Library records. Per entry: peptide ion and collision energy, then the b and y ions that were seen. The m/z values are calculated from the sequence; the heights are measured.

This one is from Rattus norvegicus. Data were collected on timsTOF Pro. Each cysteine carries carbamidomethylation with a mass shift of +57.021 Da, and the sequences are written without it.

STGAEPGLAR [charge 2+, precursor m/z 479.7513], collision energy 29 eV
246.1561[100] "y2"
317.1456[75] "b4"
446.1881[38] "b5"
513.3143[97] "y5"
642.3569[36] "y6"
713.3940[53] "y7"
770.4155[97] "y8"
784.3835[48] "b9"

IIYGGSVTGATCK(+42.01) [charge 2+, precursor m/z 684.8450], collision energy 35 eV
227.1754[17] "b2"
349.1540[97] "y2"
390.2387[20] "b3"
447.2602[25] "b4"
450.2017[69] "y3"
504.2816[33] "b5"
521.2388[79] "y4"
578.2603[43] "y5"
591.3137[13] "b6"
679.3080[100] "y6"
690.3821[23] "b7"
778.3763[30] "y7"
791.4298[36] "b8"
848.4512[26] "b9"
865.4084[19] "y8"
919.4883[52] "b10"
922.4299[13] "y9"
979.4513[52] "y10"
1020.5360[40] "b11"
1142.5146[18] "y11"
1180.5667[34] "b12"

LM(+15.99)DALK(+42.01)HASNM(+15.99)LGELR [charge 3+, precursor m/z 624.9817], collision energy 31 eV
261.1267[39] "b2"
288.2030[31] "y2"
367.6969[32] "y6 2+"
376.1537[30] "b3"
417.2456[27] "y3"
424.7184[47] "y7 2+"
434.2233[44] "b7 2+"
447.1908[22] "b4"
469.7419[36] "b8 2+"
474.2671[41] "y4"
503.7529[35] "y9 2+"
513.2579[38] "b9 2+"
560.2748[10] "b5"
570.2793[31] "b10 2+"
572.2824[54] "y10 2+"
587.3511[23] "y5"
643.7970[29] "b11 2+"
657.3351[40] "y11 2+"
700.3391[42] "b12 2+"
713.8772[48] "y12 2+"
728.8498[41] "b13 2+"
730.3804[18] "b6"
734.3865[12] "y6"
749.3958[42] "y13 2+"
793.3711[21] "b14 2+"
806.9092[100] "y14 2+"
848.4294[28] "y7"
867.4393[23] "b7"
880.4269[37] "y15 2+"
935.4615[20] "y8"
938.4764[14] "b8"
1006.4986[36] "y9"
1139.5514[4] "b10"
1143.5575[20] "y10"

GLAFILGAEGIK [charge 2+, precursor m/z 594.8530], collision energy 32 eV
242.1499[26] "b3"
260.1969[32] "y2"
317.2183[8] "y3"
389.2183[35] "b4"
446.2609[31] "y4"
502.3024[45] "b5"
517.2980[41] "y5"
574.3195[76] "y6"
615.3865[23] "b6"
687.4036[100] "y7"
743.4451[38] "b8"
800.4876[75] "y8"
929.5091[9] "b10"
947.5560[37] "y9"
1018.5931[11] "y10"

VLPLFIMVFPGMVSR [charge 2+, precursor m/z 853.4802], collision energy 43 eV
213.1598[100] "b2"
423.2966[42] "b4"
570.3650[41] "b5"
646.3341[58] "y6"
683.4490[30] "b6"
793.4025[85] "y7"
814.4896[30] "b7"
892.4709[79] "y8"
913.5580[43] "b8"
1023.5114[53] "y9"
1136.5955[26] "y10"
1283.6639[41] "y11"